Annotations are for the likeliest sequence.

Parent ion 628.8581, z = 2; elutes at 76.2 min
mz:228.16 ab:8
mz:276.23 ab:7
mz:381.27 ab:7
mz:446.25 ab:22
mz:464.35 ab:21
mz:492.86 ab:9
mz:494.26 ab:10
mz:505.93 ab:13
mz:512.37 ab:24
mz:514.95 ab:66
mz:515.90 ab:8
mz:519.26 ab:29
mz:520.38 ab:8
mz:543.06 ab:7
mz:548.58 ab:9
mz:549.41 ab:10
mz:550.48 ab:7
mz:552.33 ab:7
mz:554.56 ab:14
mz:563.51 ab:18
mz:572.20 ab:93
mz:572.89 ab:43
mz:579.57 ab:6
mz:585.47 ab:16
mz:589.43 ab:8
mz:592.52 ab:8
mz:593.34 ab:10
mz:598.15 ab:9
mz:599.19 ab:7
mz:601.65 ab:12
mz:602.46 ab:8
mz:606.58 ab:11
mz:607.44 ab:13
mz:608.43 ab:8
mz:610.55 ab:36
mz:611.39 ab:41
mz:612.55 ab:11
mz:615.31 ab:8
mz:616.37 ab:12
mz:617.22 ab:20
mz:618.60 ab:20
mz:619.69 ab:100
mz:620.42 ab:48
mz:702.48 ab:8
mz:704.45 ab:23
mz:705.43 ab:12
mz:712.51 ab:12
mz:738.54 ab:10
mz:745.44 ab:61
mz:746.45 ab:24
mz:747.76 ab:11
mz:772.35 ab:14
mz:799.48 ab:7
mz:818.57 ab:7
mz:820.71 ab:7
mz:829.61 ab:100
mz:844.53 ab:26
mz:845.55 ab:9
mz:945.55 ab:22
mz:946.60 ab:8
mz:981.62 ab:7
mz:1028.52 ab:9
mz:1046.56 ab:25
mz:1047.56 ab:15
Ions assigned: 276.23 is y2 +EK, 519.26 is y4 +NE, 745.44 is y6 +LL, 844.53 is y7 +V, 945.55 is y8 +T, 1046.56 is y9 +T, 572.20 is y10 2+ +P, 512.37 is b5, 738.54 is b7 +LL, 981.62 is b9 +NE, 615.31 is y5-NH3, 514.95 is y9-H2O 2+, 494.26 is b5-H2O, 607.44 is b6-H2O, 619.69 is parent-H2O 2+, 520.38 is y4 iso1, 746.45 is y6 iso1, 845.55 is y7 iso1, 946.60 is y8 iso1, 1047.56 is y9 iso1
Best candidate: LPTTVLLNEEK (secure, 99%)
Mods: none
Formula: C56H97N13O19
Monoisotopic mass: 1255.7024 Da
Intensity explained: 45%
Bond coverage: 7 of 10
Taxon: Magallana gigas
Precursor neutral mass: 1255.702 Da
Residues whose order the peaks leave open: N8-E9, E10-K11

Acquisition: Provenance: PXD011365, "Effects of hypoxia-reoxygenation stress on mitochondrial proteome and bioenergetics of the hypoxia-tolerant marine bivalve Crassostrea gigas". Organism: Magallana gigas. Experimental condition: material: gill mitochondria; extract: phosphoprotein-enriched mitochondrial proteins. Digestion: trypsin. MS2 fragmentation method: CID. Fragment m/z values are accurate only to about 0.5.